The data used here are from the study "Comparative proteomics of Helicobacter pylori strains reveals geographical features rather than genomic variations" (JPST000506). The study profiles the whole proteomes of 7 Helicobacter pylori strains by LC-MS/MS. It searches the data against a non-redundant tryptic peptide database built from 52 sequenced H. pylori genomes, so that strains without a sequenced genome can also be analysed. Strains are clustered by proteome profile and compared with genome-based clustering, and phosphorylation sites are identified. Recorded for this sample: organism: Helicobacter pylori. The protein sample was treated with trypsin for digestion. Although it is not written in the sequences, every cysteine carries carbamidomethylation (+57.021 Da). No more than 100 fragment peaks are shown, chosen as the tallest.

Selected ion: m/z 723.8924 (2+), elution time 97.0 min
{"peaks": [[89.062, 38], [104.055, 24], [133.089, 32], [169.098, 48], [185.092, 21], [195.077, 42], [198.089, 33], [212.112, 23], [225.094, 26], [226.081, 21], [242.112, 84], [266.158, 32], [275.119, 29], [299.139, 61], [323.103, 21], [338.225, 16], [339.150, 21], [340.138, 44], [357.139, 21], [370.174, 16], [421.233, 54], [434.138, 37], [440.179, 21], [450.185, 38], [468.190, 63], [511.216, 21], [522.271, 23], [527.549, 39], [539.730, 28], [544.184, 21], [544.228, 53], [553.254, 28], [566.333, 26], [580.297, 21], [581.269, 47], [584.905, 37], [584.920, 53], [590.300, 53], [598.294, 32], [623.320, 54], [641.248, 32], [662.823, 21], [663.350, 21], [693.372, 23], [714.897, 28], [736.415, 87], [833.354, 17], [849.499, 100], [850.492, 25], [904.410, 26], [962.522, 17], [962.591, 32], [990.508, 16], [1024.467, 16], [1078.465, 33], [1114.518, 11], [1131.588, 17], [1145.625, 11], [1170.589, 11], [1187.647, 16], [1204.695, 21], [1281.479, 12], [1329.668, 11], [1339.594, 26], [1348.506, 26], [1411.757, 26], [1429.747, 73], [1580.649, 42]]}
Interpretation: QNNQIIITTHHK (0.99)
PTMs: none
Bonds covered: 7 of 11
Taxon: Helicobacter pylori
Neutral mass: 1445.770 Da
Order not shown by the fragments: Q1-N2, N3-Q4, H10-K12
Annotation:
ion	m/z
y7	849.499
y6	736.415
b4-17	468.190
y5	623.320
y3	421.233
b5-17	581.269
b5	598.294
y8	962.591
p-18(2+)	714.897
b2-18	225.094
y4	522.271
b6-18	693.372
y10	1204.695
b2-17	226.081
b5-18	580.297
y10-17	1187.647
b10-18	1145.625